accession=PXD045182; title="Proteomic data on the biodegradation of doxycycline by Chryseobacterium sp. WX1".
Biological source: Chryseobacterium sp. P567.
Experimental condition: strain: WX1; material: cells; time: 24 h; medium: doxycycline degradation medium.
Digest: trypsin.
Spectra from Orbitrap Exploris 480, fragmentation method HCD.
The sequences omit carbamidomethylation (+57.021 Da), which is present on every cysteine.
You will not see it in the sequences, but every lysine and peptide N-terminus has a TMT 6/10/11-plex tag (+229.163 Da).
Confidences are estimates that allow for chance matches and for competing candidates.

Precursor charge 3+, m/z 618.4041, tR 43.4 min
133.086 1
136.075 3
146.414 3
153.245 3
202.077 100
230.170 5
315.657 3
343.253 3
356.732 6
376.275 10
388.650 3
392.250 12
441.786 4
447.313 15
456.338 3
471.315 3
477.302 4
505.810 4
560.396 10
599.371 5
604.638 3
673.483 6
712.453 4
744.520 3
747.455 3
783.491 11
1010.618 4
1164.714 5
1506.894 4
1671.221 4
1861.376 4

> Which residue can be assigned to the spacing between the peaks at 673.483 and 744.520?
The spacing comes out at 71.037. That corresponds to alanine (A), residue mass 71.037.

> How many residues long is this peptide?
16 residues in total.

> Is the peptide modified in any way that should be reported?
No, none to report.

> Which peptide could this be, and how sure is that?
#1 GALGALAVAGVALIAK (very high, 99%)

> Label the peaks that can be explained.
cleaved tag = 230.170, y1 = 376.275, y2 = 447.313, b3 = 471.315, y3 = 560.396, b5 = 599.371, y4 = 673.483, b6 = 712.453, y5 = 744.520, b7 = 783.491, b10 = 1010.618

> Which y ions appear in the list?
y1, y2, y3, y4 and y5.

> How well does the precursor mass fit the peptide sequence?
The calculated value is m/z 618.4045, and the resulting error is -0.6 ppm.

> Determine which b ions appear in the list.
b3, b5, b6, b7 and b10.